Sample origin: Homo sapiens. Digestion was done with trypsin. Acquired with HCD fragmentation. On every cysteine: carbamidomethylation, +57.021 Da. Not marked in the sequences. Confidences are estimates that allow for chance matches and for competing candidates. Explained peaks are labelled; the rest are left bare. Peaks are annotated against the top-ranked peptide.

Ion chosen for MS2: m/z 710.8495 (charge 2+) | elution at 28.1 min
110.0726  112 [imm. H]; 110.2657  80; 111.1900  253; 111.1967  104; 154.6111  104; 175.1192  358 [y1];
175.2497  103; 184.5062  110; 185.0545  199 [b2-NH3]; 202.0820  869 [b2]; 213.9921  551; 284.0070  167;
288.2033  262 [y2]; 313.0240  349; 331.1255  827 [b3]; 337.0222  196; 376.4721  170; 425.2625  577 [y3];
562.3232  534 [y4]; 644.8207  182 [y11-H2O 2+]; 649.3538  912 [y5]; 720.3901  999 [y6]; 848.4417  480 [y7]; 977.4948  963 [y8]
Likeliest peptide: NSQ(+0.98)IEQASHHLR [moderate, 75%]; N(+0.98)SQIEQASHHLR [very low, 25%]
Species: Homo sapiens; Neutral mass: 1419.684 Da